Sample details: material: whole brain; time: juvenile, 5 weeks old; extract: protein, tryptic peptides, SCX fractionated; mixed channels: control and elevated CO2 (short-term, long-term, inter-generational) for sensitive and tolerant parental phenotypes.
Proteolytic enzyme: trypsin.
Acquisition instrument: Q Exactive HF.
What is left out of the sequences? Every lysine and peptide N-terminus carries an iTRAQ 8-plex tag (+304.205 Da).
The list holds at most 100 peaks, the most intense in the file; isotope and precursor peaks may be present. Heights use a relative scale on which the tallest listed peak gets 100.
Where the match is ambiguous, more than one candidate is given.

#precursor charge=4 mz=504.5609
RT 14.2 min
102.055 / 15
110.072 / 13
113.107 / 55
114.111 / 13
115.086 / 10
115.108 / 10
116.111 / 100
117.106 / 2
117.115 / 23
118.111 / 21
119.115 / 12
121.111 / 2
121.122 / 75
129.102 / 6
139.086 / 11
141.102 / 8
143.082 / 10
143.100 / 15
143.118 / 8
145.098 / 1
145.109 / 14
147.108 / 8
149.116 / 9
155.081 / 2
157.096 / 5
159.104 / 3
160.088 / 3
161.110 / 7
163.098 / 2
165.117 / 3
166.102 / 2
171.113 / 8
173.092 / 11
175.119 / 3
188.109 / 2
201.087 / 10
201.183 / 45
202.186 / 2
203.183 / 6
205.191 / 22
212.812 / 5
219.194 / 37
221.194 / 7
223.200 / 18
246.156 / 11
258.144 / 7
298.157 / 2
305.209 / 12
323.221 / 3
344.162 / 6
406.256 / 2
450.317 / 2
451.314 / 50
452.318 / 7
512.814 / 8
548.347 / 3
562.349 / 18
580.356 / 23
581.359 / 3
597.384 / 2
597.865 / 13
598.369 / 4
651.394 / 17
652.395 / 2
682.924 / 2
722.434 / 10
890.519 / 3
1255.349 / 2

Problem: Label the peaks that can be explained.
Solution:
451.314,y1
580.356,y2
651.394,y3
722.434,y4
406.256,b1
512.814,b4 2+
562.349,b5 2+
597.865,b6 2+
682.924,b8 2+
102.055,imm E
305.209,intact tag
113.107,reporter ion
114.111,reporter ion
115.108,reporter ion
116.111,reporter ion
117.106,reporter ion
117.115,reporter ion
118.111,reporter ion
119.115,reporter ion
121.111,reporter ion
121.122,reporter ion
452.318,y1 iso1
581.359,y2 iso1
598.369,b6 2+ iso1
652.395,y3 iso1

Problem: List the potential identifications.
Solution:
1. TKEGVAVAAEK: 99%

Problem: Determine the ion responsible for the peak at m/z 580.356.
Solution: m/z 580.356 represents y2, namely the last 2 residues (EK), charge 1+.

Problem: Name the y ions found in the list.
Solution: y1, y2, y3 and y4.

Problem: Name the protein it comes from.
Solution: Beta-synuclein (A0A3Q1EPJ9), residues 64 to 74 (shared; other genes: 1).